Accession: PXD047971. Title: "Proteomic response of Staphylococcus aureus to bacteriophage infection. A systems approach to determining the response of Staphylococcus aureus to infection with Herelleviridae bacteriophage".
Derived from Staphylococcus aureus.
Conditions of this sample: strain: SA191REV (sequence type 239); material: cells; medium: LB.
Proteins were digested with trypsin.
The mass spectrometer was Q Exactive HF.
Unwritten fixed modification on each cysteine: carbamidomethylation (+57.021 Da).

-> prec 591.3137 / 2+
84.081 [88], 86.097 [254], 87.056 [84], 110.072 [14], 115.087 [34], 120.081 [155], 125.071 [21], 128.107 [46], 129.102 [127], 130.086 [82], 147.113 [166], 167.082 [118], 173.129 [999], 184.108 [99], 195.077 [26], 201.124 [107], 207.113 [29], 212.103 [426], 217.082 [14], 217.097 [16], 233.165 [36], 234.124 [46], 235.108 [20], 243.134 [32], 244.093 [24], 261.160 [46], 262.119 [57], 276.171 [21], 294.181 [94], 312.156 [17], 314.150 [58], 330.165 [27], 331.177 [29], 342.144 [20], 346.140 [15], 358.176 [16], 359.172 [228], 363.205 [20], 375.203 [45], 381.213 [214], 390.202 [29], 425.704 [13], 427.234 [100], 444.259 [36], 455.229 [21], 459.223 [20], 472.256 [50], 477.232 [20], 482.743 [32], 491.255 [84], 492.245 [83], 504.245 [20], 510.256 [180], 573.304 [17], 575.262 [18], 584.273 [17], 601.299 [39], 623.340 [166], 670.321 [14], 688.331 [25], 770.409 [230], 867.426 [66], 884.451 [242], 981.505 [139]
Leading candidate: SLPNFLESFK
Confidence in the match: 99%
Could also be: none
Modified residues: none; Molecular formula: C56H84N12O16; Calculated mass: 1180.6128 Da; Intensity explained: 88%; Bonds covered: 8 of 9; Residues the ladder does not order: S1-L2
Peak identities: a2 at 173.13, int PN at 212.10, imm. L/I at 86.10, y7 at 884.45, y6 at 770.41, int PNF at 359.17, y3 at 381.21, y4 at 510.26, y1 at 147.11, y5 at 623.34, imm. F at 120.08, y8 at 981.51, y1-H2O at 129.10, b2 at 201.12, int PN-CO at 184.11, y2 at 294.18, imm. K-NH3 at 84.08, y8^2 at 491.26, imm. N at 87.06, y4-H2O at 492.25, y1-NH3 at 130.09, y7-NH3 at 867.43, int NF at 262.12, int LPNF at 472.26, int NF-CO at 234.12, int FL at 261.16, int NFL at 375.20, int PNFLE at 601.30, int FL-CO at 233.17, y8-NH3^2 at 482.74, int LE at 243.13, int SF-CO at 207.11, int FLE at 390.20, int LES at 330.17, int PNFLES at 688.33, y2-H2O at 276.17, int SF at 235.11, y3-H2O at 363.21, int NFLE at 504.25, int FLES at 477.23, int LES-H2O at 312.16, int SF-H2O at 217.10, int ES at 217.08